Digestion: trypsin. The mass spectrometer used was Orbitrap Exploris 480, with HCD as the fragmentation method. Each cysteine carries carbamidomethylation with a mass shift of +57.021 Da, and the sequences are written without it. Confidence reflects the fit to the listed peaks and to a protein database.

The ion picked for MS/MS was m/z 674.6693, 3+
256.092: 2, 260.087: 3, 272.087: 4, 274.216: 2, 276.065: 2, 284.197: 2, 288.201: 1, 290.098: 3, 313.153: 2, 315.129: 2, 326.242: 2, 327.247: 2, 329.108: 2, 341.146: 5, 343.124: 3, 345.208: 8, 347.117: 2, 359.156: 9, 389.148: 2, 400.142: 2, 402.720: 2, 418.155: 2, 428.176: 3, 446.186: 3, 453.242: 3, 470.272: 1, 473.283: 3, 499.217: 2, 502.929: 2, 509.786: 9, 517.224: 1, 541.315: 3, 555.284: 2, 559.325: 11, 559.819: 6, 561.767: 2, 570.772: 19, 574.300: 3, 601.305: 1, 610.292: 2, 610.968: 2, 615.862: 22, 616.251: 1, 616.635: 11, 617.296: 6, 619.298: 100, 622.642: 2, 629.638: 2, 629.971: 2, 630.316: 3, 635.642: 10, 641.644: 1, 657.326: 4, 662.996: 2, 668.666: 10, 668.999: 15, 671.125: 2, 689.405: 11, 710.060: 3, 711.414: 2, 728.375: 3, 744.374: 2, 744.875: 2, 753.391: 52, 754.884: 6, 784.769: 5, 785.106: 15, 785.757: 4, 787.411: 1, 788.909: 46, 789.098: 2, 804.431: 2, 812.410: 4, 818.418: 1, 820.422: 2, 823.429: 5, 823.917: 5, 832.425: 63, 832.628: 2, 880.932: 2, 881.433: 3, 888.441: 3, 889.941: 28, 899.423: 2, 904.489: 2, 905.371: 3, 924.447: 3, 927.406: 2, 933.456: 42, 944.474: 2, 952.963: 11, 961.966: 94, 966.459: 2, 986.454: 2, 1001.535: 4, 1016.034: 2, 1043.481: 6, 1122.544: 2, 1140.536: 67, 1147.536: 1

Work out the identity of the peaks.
{"y6": 689.405, "y6++": 345.208, "y7 +D": 804.431, "y7++": 402.720, "y8++ +T": 453.242, "y9++ +L": 509.786, "y10++ +V": 559.325, "y11++ +L": 615.862, "y13++ +CD": 753.391, "y14++ +A": 788.909, "y15++ +S": 832.425, "y16++ +D": 889.941, "y17++ +S": 933.456, "y17+++": 622.642, "y18++ +G": 961.966, "y18+++": 641.644, "b4": 359.156, "b5 +S": 446.186, "b6 +A": 517.224, "b9 +CDL": 905.371, "b18++": 924.447, "y7-NH3": 787.411, "y9-NH3": 1001.535, "y13-NH3++": 744.875, "y15-NH3++": 823.917, "y16-H2O++": 880.932, "y16-NH3++": 881.433, "y18-H2O++": 952.963, "b4-H2O": 341.146, "b5-H2O": 428.176, "b6-H2O": 499.217, "prec-H2O+++": 668.666, "prec-NH3+++": 668.999, "GSD internal": 260.087, "SDS-H2O internal": 272.087, "CD internal": 276.065, "SDS internal": 290.098, "LVL internal": 326.242, "GSDS internal": 347.117, "CDL internal": 389.148}

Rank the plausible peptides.
VGSDSACDLVLTDATVSRR
Est. probability: 99%
Runners-up: none close